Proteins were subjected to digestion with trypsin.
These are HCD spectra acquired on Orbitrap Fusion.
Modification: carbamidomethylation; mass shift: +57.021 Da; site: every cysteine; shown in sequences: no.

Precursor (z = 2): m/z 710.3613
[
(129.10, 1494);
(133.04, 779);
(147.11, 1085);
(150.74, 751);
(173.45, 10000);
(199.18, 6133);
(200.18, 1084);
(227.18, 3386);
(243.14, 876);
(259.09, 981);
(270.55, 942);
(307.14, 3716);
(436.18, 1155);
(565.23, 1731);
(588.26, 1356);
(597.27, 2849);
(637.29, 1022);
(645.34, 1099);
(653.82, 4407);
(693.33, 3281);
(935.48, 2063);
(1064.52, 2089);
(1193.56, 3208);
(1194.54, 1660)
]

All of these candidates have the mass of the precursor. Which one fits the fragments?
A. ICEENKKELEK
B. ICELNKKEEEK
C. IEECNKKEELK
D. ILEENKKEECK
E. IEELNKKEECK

D, i.e. ILEENKKEECK.

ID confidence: almost certain, 99%
Assignments: {"129.10": "y1-H2O", "133.04": "Imm-C(cam)", "147.11": "y1", "199.18": "a2", "227.18": "b2", "243.14": "int(LE)", "307.14": "y2", "565.23": "y4", "588.26": "y9-H2O²⁺", "597.27": "y9²⁺", "653.82": "y10²⁺", "693.33": "y5", "935.48": "y7", "1064.52": "y8", "1193.56": "y9"}